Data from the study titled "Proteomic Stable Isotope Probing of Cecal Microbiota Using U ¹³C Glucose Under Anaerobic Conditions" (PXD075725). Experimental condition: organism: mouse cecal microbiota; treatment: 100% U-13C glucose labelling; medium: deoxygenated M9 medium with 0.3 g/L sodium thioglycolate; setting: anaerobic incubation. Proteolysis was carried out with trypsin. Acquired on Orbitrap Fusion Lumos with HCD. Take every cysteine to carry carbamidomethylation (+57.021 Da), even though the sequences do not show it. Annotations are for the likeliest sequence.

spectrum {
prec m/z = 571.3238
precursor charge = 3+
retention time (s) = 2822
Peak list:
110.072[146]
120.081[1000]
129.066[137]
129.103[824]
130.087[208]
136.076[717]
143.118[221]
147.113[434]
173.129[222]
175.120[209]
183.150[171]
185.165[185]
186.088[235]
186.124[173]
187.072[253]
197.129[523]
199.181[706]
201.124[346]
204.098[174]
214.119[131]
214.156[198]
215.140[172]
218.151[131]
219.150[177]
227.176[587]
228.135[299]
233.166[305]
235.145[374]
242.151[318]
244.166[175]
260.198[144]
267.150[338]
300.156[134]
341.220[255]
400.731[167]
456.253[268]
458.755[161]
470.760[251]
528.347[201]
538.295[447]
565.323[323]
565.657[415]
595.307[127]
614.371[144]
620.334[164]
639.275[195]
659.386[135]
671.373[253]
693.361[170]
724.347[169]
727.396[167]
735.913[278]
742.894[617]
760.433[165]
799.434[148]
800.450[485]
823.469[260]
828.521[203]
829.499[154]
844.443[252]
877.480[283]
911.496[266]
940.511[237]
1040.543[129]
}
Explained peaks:
* 147.113 = y1+ +K
* 260.198 = y2+ +I
* 828.521 = y7+
* 528.347 = y9++ +VK
* 614.371 = y11++ +GD
* 735.913 = y13++ +NE
* 242.151 = b2+ +QI
* 129.103 = y1-H2O+
* 130.087 = y1-NH3+
* 727.396 = y13-NH3++
* 639.275 = b6-H2O+
* 214.156 = a2+
* 565.323 = precursor-H2O+++
* 565.657 = precursor-H2O+++ 13C
Suggested sequence: QINEGDVKEINVLIK
Confidence: good
PTMs: none | Formula: C75H130N20O25 | Share of listed intensity explained: 23% | Backbone bonds with an ion: 6 of 14 | Precursor neutral mass: 1710.950 Da